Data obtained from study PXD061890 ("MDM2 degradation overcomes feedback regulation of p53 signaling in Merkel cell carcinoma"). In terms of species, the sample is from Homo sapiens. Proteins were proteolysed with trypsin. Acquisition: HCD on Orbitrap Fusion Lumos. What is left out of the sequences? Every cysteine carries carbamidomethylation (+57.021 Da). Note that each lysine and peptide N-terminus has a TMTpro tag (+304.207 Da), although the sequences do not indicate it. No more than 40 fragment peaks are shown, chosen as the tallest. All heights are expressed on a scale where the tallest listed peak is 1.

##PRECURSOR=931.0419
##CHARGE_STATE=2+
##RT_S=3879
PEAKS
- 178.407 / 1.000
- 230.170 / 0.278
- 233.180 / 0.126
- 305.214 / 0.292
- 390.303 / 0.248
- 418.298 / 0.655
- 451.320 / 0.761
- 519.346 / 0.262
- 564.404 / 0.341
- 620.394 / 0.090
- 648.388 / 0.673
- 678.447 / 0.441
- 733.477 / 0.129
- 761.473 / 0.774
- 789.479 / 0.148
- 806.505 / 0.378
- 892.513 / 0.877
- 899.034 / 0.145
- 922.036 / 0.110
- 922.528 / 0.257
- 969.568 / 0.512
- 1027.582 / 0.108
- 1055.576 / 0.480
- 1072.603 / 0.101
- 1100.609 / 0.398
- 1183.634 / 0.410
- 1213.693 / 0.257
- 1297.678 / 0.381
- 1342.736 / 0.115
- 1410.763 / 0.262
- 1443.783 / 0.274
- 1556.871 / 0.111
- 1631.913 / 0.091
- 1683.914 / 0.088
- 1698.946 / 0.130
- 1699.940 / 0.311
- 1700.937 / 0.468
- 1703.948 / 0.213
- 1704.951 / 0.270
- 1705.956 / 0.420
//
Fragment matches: y1+ +K 451.320, y2+ +L 564.404, y3+ +N 678.447, y4+ +Q 806.505, y5+ +Y 969.568, y6+ +M 1100.609, y7+ +L 1213.693, y8+ +E 1342.736, y9+ +T 1443.783, b1+ +L 418.298, b2+ +T 519.346, b3+ +E 648.388, b4+ +L 761.473, b5+ +M 892.513, b6+ +Y 1055.576, b7+ +Q 1183.634, b8+ +N 1297.678, b9+ +L 1410.763, y4-NH3+ 789.479, a1+ 390.303, a3+ 620.394, a4+ 733.477, a6+ 1027.582, precursor-H2O++ 922.036, precursor-NH3++ 922.528, cleaved tag 305.214
Putative IDs:
- LTELMYQNLK - 99%
Modified residues: only the fixed ones
Mass error: +0.9 ppm
Matched intensity: 72%
Bond coverage: 9 of 9
Neutral mass: 1860.069 Da
Specificity: one end was not made by the enzyme
Order not fixed by the main ion series: none